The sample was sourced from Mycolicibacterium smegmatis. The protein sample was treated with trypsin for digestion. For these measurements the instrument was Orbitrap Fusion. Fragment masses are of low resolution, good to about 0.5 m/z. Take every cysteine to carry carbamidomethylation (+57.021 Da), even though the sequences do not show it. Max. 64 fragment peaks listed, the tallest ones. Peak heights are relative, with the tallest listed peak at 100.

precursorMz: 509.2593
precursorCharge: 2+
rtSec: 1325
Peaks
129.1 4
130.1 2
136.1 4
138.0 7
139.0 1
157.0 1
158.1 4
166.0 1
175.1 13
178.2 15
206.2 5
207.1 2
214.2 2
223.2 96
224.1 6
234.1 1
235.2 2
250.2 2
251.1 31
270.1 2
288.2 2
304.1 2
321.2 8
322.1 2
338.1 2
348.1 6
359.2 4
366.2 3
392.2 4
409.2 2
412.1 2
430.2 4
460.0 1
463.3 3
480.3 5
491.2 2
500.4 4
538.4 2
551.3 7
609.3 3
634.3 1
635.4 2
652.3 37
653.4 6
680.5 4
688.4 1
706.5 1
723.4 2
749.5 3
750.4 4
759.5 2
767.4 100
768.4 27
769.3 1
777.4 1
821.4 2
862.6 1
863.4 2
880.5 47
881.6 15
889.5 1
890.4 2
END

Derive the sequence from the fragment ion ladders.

Precursor at m/z 509.2593 and 2+, hence neutral mass 1016.504 Da.

y fragments, read from the C-terminus, starting with one water and one proton (19.018):
y1 175.1: +156.1 = R
y3 409.2: +234.1 = a gap consistent with A + Y, or F + S, or H + P, or M(+15.99) + S
y4 480.3: +71.1 = A
y5 551.3: +71.0 = A
y6 652.3: +101.0 = T
y7 767.4: +115.1 = D
y8 880.5: +113.1 = L/I
From the end of the y ladder to the whole peptide (MH+): 137.0 = H

For the b series, read from the N-terminus and start from a proton (1.007):
b2 251.1: +250.1 = a gap consistent with H + L/I, or S + Y
b3 366.2: +115.1 = D
b 609.3: +243.1 = a gap consistent with D + K/Q, or E + N, or G + W, or R + S
b 680.5: +71.2 = A
How far from the last b ion to MH+ minus water? 319.0 = a gap consistent with R + Y

Between the cleavages of b 680.5 and y 175.1, by the precursor mass: 162.9 = Y

Peptide: HIDTAAAYR | calculated mass: 1016.504 Da. Telling L from I takes more than these masses.

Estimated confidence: high
Annotated peaks: y1 (175.1), y3 (409.2), y4 (480.3), y5 (551.3), y6 (652.3), y7 (767.4), y8 (880.5), b2 (251.1), b3 (366.2), b6 (609.3), b7 (680.5), y1-17 (158.1), y2-17 (321.2), y3-17 (392.2), y4-17 (463.3), y7-18 (749.5), y7-17 (750.4), b3-18 (348.1), a2 (223.2), prec-18^2 (500.4), immonium Y (136.1), y6+i (653.4), y7+i (768.4), y8+i (881.6)